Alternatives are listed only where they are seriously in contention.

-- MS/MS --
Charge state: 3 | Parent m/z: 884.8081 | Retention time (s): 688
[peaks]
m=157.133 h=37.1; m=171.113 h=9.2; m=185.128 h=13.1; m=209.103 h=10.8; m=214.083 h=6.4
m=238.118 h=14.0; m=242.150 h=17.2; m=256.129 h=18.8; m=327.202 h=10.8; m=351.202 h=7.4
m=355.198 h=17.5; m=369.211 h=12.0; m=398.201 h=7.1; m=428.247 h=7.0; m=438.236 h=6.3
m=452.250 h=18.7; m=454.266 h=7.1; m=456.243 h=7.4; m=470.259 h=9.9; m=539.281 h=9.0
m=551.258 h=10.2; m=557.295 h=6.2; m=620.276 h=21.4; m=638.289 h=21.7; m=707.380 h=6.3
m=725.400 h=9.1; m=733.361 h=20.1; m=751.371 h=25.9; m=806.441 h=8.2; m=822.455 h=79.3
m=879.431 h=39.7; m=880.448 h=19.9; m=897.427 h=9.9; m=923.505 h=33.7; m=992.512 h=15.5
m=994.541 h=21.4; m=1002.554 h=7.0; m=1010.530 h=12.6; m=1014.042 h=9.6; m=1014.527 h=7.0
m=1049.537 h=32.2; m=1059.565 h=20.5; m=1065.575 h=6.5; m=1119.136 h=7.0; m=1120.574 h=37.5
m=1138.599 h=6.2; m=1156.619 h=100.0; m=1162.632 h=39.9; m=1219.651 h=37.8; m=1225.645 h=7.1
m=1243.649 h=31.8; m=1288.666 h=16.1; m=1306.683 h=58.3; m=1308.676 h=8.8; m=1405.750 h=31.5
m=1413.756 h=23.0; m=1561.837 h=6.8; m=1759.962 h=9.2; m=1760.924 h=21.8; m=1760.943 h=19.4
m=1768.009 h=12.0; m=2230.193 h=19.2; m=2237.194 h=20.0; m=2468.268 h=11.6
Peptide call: AIGSSPLGSGEGLLGLSPGPNGHSHLLK (90%)
Formula: C116H190N34O37
Calculated mass: 2651.4031 Da
Precursor error: -0.2 ppm
Share of listed intensity explained: 28%
Backbone bonds with an ion: 9 of 27
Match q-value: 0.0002
Neutral mass: 2651.402 Da
Order taken from the database: A1-I2, P6-L7, G8-L14, G15-L16, P20-K28
Labelled peaks:
1156.619 y11
157.133 a2
1243.649 y12
1413.756 y14
1059.565 y10
2237.194 y23
355.198 internal SPLG
242.150 b3
185.128 b2
2468.268 y26
1014.042 y21^2
1225.645 y12-18
398.201 b5-18
1002.554 y9
707.380 y14^2
1138.599 y11-18

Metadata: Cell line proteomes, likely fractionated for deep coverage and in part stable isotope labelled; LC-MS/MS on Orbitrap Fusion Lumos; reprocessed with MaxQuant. The peptides come from proteins digested with trypsin. The peptides were measured on Orbitrap Fusion Lumos.